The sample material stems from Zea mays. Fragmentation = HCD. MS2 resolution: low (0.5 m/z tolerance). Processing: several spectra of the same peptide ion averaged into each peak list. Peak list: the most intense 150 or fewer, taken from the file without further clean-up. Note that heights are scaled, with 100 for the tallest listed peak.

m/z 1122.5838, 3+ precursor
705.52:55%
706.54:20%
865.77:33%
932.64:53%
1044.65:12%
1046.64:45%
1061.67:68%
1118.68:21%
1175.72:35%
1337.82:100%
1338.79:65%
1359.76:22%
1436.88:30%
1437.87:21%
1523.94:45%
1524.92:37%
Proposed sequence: RTLESNM[Oxidation]VVAGGGAVEAALSVYLENLATTLGSR, probability 90%
Modified residues: oxidation on M7 | Chemical formula: C143H241N41O50S | Matched intensity: 92% | Bond coverage: 9 of 32 | Order taken from the database: R1-V9, A10-A14, V15-A18, Y22-L23, N25-L26, A27-R33
Labelled peaks: y7 at 705.52, y7 iso1 at 706.54, b18^2 at 865.77, y9 at 932.64, y10-NH3 at 1044.65, b9 at 1046.64, y10 at 1061.67, y12 at 1337.82, y12 iso1 at 1338.79, b14 at 1359.76, y13 at 1436.88, y13 iso1 at 1437.87, y14 at 1523.94, y14 iso1 at 1524.92